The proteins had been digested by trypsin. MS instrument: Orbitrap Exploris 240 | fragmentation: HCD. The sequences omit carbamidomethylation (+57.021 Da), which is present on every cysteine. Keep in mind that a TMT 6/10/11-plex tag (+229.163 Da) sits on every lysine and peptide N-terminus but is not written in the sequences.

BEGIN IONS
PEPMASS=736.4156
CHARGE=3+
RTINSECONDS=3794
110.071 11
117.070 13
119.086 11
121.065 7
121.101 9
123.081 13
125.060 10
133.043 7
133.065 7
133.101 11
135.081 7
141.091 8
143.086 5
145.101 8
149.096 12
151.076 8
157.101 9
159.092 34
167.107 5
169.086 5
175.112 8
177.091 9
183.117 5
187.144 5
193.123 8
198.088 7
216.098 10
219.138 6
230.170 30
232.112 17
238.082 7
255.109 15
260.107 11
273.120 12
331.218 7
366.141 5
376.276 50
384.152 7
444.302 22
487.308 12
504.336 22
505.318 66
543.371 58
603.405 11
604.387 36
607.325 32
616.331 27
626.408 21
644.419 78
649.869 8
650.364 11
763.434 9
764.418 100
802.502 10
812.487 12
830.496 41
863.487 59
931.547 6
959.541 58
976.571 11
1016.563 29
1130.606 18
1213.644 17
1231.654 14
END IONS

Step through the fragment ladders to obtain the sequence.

Precursor m/z 736.4156, charge 3+, neutral mass 2206.225 Da.

Stepping through the y ions from the C-terminus, beginning from water plus a proton (19.018):
y1 376.276: +357.258 = K(+229.16)
y2 505.318: +129.042 = possibly E
y3 604.387: +99.069 = V
y4 764.418: +160.031 = C(+57.02)
y5 863.487: +99.069 = V
y6 976.571: +113.084 = L/I
From the last y ion to the whole peptide (MH+): 1230.66 = a gap, not read here

b series from the N-terminal end, starting value H+ (1.007):
b1 331.218: +330.211 = T with the terminal +229.16
b2 444.302: +113.084 = L/I
b3 543.371: +99.069 = V
b4 644.419: +101.048 = T
b5 830.496: +186.077 = W
b6 959.541: +129.045 = E
b7 1016.563: +57.022 = G
b8 1130.606: +114.043 = N
b9 1231.654: +101.048 = T

Reading, N- to C-terminus: TLVTWEGNTLVCV[129.042]K (unresolved stretches are given as masses). L stands for leucine or isoleucine, which have the same mass.

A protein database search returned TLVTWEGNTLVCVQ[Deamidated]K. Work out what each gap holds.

- Q[Deamidated]: calculated 129.043, observed 129.042
The peptide's calculated mass is 2206.207 Da.

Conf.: 98%
Fragment ions: 133.043 = Imm-C(cam), 159.092 = Imm-W, 198.088 = internal NT-18, 216.098 = internal NT, 230.170 = cleaved tag, 232.112 = internal VC-28, 255.109 = internal GNT-18, 260.107 = internal VC, 273.120 = internal GNT, 331.218 = b1, 376.276 = y1, 444.302 = b2, 487.308 = y2-18, 505.318 = y2, 543.371 = b3, 604.387 = y3, 616.331 = y9-17^2+, 626.408 = b4-18, 644.419 = b4, 764.418 = y4, 802.502 = a5, 812.487 = b5-18, 830.496 = b5, 863.487 = y5, 931.547 = a6, 959.541 = b6, 976.571 = y6, 1016.563 = b7, 1130.606 = b8, 1213.644 = b9-18, 1231.654 = b9